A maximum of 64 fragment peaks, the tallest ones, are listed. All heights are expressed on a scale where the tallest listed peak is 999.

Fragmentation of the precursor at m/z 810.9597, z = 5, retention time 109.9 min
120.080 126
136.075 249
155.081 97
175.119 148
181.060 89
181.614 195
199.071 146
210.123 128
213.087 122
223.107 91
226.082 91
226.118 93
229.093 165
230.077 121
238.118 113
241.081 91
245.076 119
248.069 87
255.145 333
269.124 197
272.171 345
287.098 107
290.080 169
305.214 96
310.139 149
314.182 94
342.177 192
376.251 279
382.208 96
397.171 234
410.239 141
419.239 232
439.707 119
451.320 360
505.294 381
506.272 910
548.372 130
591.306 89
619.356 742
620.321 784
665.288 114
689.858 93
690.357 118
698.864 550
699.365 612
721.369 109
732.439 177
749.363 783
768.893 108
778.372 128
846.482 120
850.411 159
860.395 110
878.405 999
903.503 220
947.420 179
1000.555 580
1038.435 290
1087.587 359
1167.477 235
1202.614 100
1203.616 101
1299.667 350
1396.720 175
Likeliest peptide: (tmtpro)-AEDEEC(cam)ENDGVGGNLLC(cam)SYGT(ph)PPDSPGNLLSFPR, 90%; (tmtpro)-AEDEEC(cam)ENDGVGGNLLC(cam)S(ph)YGTPPDSPGNLLSFPR, 10%
Modified residues: a TMTpro tag on the N-terminus, carbamidomethylation on C6, carbamidomethylation on C17 and phosphorylation on T21
Molecular formula: C161[13C]7H258N43[15N]2O65PS2
Share of listed intensity explained: 85%
Bond coverage: 20 of 33
Protein match: Phosphatidylinositol 5-phosphate 4-kinase type-2 beta (PIP4K2B, P78356)
Precursor neutral mass: 4049.762 Da
Order not fixed by the main ion series: N8-T21
Assigned peaks for the leading candidate: 120.080 imm. F | 136.075 imm. Y | 155.081 int. PG | 175.119 y1 | 210.123 y3(2+) | 213.087 int. PD | 229.093 int. GGN | 230.077 int. ND | 245.076 int. ED | 248.069 int. C(cam)S | 255.145 y2-NH3 | 269.124 int. PGN | 272.171 y2 | 287.098 int. NDG | 290.080 int. EC(cam) | 305.214 cleaved tag | 310.139 int. PPD | 342.177 int. GGNL | 376.251 b1 | 382.208 int. PGNL | 397.171 int. PPDS | 419.239 y3 | 505.294 b2 | 506.272 y4 | 619.356 y5 | 620.321 b3 | 689.858 y13-H2O(2+) | 690.357 y13-H2O(2+)+i | 698.864 y13(2+) | 699.365 y13(2+)+i | 721.369 a4 | 732.439 y6 | 749.363 b4 | 768.893 y15-H3PO4(2+) | 846.482 y7 | 850.411 a5 | 860.395 b5-H2O | 878.405 b5 | 903.503 y8 | 1000.555 y9 | 1038.435 b6 | 1087.587 y10 | 1167.477 b7 | 1202.614 y11 | 1203.616 y11+i | 1299.667 y12 | 1396.720 y13

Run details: Sample organism: Homo sapiens. The sample: strain: RPE1; material: cells; tmt mix: wild type and Cdh1 mutant, barasertib and untreated. The digest was prepared with trypsin. Tandem mass spectra were obtained on Orbitrap Eclipse by means of HCD fragmentation.